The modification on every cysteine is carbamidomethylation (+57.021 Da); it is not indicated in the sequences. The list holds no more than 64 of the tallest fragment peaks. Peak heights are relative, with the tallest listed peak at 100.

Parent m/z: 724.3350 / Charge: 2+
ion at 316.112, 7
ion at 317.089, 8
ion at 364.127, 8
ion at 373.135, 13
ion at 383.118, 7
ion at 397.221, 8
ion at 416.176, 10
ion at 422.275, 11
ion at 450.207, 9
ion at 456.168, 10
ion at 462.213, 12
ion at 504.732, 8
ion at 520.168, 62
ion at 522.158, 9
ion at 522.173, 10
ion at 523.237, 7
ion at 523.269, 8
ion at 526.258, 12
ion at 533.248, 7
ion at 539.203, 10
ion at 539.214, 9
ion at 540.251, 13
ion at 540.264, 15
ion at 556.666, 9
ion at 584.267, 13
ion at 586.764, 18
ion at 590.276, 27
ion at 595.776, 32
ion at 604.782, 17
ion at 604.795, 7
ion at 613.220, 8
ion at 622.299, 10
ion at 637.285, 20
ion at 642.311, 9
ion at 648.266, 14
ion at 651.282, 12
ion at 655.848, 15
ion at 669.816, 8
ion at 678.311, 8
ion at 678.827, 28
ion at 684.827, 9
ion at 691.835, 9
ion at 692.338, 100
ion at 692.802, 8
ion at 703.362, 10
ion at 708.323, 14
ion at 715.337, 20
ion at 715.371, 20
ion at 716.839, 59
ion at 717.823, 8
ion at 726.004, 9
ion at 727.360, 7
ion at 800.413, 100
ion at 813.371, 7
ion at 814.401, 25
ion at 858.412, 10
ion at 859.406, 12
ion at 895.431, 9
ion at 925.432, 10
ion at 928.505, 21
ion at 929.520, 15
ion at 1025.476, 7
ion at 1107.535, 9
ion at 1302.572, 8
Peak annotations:
| m/z | ion |
|---|---|
| 462.213 | y4 |
| 533.248 | y5 +A |
| 590.276 | y6 +G |
| 703.362 | y7 +I |
| 800.413 | y8 +P |
| 928.505 | y9 +K |
| 520.168 | b5 |
| 648.266 | b6 +K |
| 858.412 | b8 +PI |
| 586.764 | b12 2+ |
| 651.282 | b13 2+ +E |
| 642.311 | y13-NH3 2+ |
| 456.168 | b5-CH4SO |
| 584.267 | b6-CH4SO |
| 1025.476 | b11-H2O |
| 692.338 | prec-CH4SO 2+ |
| 715.337 | prec-H2O 2+ |
| 316.112 | GEE internal |
| 373.135 | GGEE internal |
Plausible peptides:
1) M[Oxidation]GGEEKPIGAGEEK (firm)
Calculated monoisotopic mass: 1446.6661 Da
Share of listed intensity explained: 46%
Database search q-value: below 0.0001
Species: Homo sapiens
Measured neutral mass: 1446.655 Da

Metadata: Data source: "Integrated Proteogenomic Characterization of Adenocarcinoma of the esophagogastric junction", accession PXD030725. The sample was sourced from Homo sapiens. The sample: material: esophagogastric junction tissue. Digestion protease: trypsin. Recorded on autoflex.